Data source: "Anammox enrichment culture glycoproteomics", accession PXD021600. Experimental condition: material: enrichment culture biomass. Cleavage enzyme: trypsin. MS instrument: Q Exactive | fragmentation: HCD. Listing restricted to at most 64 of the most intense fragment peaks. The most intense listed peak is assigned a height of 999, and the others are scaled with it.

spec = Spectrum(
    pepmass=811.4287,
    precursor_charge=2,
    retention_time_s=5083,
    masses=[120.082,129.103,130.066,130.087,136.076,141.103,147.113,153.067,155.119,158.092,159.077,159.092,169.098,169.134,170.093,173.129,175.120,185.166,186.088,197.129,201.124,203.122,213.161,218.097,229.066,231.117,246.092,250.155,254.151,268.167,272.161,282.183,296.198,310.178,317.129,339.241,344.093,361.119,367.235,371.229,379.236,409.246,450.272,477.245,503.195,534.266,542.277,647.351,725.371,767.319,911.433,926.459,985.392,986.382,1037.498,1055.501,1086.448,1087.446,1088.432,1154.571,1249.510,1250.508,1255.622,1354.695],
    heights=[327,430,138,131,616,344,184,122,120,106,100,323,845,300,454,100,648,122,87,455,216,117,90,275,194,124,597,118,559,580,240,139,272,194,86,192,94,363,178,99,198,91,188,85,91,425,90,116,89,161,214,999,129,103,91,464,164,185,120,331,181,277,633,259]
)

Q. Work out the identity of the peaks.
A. y1 +R at 175.12, y4 +FYG at 542.28, y8 at 926.46, y9 +E at 1055.50, y10 +V at 1154.57, y11 +T at 1255.62, y12 +V at 1354.70, b2 +AP at 169.10, b3 +V at 268.17, b4 +V at 367.24, y1-NH3 at 158.09, y9-H2O at 1037.50, b3-H2O at 250.16, b5-H2O at 450.27, a2 at 141.10, a4 at 339.24, int(PV-CO) at 169.13, int(VT-CO) at 173.13, int(PV) at 197.13, int(VT) at 201.12, int(PVV) at 296.20, immonium F at 120.08, immonium Y at 136.08

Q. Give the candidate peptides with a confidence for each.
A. APVVTVEPMGVFYGR, probability 99%
Likely also present: ASIVYTSMGMSMADR (2+, m/z 810.37): b2 at 159.08, b3 at 272.16, b4 at 371.23, y7 at 767.32, y9 at 985.39, y10 at 1086.45, y11 at 1249.51